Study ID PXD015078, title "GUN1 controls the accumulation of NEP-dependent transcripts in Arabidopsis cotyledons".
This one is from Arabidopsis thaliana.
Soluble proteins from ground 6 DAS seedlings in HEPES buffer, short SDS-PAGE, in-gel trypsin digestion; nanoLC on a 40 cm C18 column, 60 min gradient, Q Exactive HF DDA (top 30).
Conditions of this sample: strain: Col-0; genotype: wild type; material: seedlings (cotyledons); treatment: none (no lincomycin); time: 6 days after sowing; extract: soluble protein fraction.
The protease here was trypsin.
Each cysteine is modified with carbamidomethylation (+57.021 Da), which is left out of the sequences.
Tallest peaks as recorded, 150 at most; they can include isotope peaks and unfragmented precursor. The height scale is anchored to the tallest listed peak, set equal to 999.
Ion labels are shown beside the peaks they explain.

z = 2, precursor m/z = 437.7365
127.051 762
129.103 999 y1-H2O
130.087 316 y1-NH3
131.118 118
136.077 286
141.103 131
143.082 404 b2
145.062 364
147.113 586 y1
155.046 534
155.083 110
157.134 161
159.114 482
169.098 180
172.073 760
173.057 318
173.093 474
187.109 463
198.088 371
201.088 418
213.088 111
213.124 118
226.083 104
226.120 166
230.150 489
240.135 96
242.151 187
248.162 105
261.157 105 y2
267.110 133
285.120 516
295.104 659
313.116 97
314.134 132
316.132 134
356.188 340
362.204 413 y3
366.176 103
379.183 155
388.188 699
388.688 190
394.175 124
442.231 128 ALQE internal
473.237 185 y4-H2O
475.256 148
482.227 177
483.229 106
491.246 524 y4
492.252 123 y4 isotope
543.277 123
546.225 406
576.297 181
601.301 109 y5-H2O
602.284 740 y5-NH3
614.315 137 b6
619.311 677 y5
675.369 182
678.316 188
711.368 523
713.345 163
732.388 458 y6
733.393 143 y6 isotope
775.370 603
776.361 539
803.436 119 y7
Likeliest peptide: AALQETNK (confidence 0.99)
Modifications: none
Theoretical neutral mass: 873.4556 Da
Precursor mass error: +3.3 ppm
Share of listed intensity explained: 31%
Bond coverage: 7 of 7
Order not fixed by the main ion series: none